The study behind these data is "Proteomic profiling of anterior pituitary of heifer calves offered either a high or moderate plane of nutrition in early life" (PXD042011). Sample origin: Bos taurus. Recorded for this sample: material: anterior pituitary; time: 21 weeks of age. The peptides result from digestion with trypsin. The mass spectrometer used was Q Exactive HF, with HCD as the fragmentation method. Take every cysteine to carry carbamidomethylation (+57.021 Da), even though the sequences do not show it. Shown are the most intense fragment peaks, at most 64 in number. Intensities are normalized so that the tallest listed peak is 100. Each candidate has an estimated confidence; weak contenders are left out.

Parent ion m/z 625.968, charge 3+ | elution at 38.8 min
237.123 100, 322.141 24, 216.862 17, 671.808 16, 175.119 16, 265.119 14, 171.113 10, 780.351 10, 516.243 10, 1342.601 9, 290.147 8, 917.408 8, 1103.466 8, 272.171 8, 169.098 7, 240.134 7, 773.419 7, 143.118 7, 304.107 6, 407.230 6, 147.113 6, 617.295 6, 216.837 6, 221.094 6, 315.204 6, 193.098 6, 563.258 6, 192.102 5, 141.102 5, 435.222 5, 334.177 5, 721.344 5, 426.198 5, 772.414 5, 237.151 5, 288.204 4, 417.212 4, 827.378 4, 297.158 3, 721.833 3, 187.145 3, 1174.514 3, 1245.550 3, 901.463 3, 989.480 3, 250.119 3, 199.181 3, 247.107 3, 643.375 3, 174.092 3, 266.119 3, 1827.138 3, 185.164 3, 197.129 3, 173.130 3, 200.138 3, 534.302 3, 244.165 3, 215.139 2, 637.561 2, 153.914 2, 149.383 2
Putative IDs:
#1 TYGLVPAAGEHYTPEDR | 0.99
Mods: none
Molecular formula: C83H122N22O28
Protein: Melanotransferrin (MELTF, E1BG25)
Residues: 431-447
Organism: Bos taurus
Neutral mass: 1874.882 Da
Explained peaks:
237.123 100 a(2), 322.141 24 b(3), 216.862 17 unknown, 671.808 16 y(12)^2, 175.119 16 y(1), 265.119 14 b(2), 171.113 10 int GL, 780.351 10 y(6), 516.243 10 y(4), 1342.601 9 y(12), 290.147 8 y(2), 917.408 8 y(7), 1103.466 8 y(9), 272.171 8 unknown, 169.098 7 int PA, 240.134 7 int PAA, 773.419 7 b(8), 143.118 7 int GL-CO, 304.107 6 unknown, 407.230 6 a(4), 147.113 6 unknown, 617.295 6 y(5), 216.837 6 unknown, 221.094 6 int YG, 315.204 6 unknown, 193.098 6 int YG-CO, 563.258 6 int PAAGEH, 192.102 5 unknown, 141.102 5 int PA-CO, 435.222 5 b(4), 334.177 5 int YGL, 721.344 5 y(13)^2, 426.198 5 int PAAGE, 772.414 5 unknown, 237.151 5 unknown, 288.204 4 unknown, 417.212 4 b(4)-H2O, 827.378 4 unknown, 297.158 3 int PAAG, 721.833 3 unknown, 187.145 3 unknown, 1174.514 3 y(10), 1245.550 3 y(11), 901.463 3 unknown, 989.480 3 unknown, 250.119 3 unknown, 199.181 3 unknown, 247.107 3 b(2)-H2O, 643.375 3 unknown, 174.092 3 unknown, 266.119 3 unknown, 1827.138 3 unknown, 185.164 3 unknown, 197.129 3 int VP, 173.130 3 unknown, 200.138 3 unknown, 534.302 3 b(5), 244.165 3 unknown, 215.139 2 unknown, 637.561 2 unknown, 153.914 2 unknown, 149.383 2 unknown